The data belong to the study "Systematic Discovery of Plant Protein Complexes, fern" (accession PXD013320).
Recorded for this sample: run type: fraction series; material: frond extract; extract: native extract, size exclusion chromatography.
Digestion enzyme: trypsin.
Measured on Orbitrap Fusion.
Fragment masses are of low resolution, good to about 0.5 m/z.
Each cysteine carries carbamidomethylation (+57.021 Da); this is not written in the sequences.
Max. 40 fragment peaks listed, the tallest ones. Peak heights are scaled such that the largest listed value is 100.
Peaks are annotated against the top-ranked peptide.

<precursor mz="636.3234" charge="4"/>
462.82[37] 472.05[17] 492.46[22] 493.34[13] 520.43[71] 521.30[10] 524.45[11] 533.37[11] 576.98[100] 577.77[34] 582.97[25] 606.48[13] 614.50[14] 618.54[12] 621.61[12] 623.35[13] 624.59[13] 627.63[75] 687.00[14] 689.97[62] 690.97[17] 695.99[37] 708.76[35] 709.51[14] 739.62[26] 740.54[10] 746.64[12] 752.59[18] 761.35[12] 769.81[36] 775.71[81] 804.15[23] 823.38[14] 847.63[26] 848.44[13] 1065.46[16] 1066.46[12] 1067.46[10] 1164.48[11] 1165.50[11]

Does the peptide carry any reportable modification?
No, none.

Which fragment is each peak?
576.98 y(9)(2+) or y(4) | 775.71 y(20)(3+) | 520.43 y(8)(2+) | 689.97 y(11)(2+) | 695.99 b(13)(2+) | 462.82 y(7)(2+) | 708.76 y(18)(3+) | 739.62 y(12)(2+) | 847.63 y(14)(2+) | 582.97 b(11)(2+) | 804.15 y(13)(2+) | 752.59 b(14)(2+) | 1065.46 b(10) | 687.00 b(13)-H2O(2+) | 761.35 y(6) | 746.64 y(19)(3+) | 1066.46 b(10)+i | 1164.48 b(11)

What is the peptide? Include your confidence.
1. AFSLSQNTSEVLLLDYPSHQHR (confident)

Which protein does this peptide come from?
Acyl-coenzyme A oxidase (KP509_11G062900, A0A8T2TVZ3), residues 362 to 383.

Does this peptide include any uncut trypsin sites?
No site was missed.

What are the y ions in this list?
y6, y7, y8, y11, y12, y13, y14, y18, y19 and y20.

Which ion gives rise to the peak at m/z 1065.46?
Identity of m/z 1065.46: b(10) - the first 10 residues (AFSLSQNTSE), charge 1+.